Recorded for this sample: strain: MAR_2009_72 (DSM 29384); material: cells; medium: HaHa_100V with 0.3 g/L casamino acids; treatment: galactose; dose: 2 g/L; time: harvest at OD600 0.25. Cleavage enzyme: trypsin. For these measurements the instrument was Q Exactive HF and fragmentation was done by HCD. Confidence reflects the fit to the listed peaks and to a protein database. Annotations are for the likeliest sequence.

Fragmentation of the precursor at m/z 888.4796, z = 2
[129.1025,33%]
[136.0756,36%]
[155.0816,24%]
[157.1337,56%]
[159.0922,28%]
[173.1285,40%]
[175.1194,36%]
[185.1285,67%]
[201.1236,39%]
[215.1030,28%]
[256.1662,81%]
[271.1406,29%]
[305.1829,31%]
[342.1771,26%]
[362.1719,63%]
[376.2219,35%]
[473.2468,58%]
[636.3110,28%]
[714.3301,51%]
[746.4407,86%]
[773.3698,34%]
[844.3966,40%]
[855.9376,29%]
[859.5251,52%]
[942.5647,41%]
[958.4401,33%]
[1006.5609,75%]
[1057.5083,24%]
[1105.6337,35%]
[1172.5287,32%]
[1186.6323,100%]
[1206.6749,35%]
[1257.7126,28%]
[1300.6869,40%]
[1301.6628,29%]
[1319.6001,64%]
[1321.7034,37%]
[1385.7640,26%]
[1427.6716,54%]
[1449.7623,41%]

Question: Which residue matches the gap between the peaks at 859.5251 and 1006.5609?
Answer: A residue mass of 147.0354, that of methionine (M) with oxidation, matches the observed gap of 147.0358.

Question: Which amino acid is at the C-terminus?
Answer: K = lysine.

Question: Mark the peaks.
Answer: 305.1829 = y3 | 376.2219 = y4 | 746.4407 = y8 | 859.5251 = y9 | 1006.5609 = y10 | 1105.6337 = y11 | 1206.6749 = y12 | 1321.7034 = y13 | 1449.7623 = y15 | 185.1285 = b2 | 256.1662 = b3 | 129.1025 = y1-H2O | 942.5647 = y10-CH4SO | 1257.7126 = y13-CH4SO | 1385.7640 = y15-CH4SO | 157.1337 = a2 | 271.1406 = int AAGA

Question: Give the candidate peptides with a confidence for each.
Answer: AIAAGADTVM[Oxidation]LGSLLAGTK
Probability: 99%

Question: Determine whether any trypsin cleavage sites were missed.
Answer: No missed cleavages.

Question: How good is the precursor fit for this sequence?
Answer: The m/z should be 888.4822 in theory, so the error is -2.9 ppm.

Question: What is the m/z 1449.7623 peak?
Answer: Ion y15 is the peak at m/z 1449.7623: the last 15 residues (GADTVMLGSLLAGTK), charge 1+.

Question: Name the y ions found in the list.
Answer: y3, y4, y8, y9, y10, y11, y12, y13 and y15.